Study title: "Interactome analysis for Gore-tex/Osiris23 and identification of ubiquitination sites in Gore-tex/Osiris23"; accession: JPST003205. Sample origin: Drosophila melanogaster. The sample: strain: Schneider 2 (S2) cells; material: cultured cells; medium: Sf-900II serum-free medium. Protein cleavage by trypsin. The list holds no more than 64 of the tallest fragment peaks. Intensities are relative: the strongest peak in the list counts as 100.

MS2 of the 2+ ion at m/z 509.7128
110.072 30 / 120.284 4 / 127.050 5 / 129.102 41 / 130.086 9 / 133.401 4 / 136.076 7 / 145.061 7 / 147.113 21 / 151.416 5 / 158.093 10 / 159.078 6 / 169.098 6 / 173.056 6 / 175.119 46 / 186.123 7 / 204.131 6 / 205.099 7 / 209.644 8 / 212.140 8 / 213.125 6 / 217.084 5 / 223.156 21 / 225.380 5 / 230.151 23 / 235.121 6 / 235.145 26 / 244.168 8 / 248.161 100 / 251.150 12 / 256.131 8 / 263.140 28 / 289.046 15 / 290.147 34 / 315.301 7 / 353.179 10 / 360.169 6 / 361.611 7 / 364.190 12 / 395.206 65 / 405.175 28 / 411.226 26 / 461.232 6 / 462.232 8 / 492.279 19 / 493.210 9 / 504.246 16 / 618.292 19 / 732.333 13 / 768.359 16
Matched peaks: 145.061 (a2), 158.093 (y1-NH3), 173.056 (b2), 175.119 (y1), 290.147 (y2), 405.175 (y3), 504.246 (y4), 618.292 (y5), 732.333 (y6)
Assignment: GDNNNVDDR
Estimated confidence: 99%
Could also be: none close
Modifications: none
Molecular formula: C37H59N15O19
Monoisotopic mass: 1017.4112 Da
Precursor error: -0.1 ppm
Intensity explained: 22%
Bonds covered: 7 of 8
Source protein: Signal peptidase complex catalytic subunit SEC11 (twr, Q3YMT4)
Species: Drosophila melanogaster
Measured neutral mass: 1017.411 Da
Order not shown by the fragments: G1-D2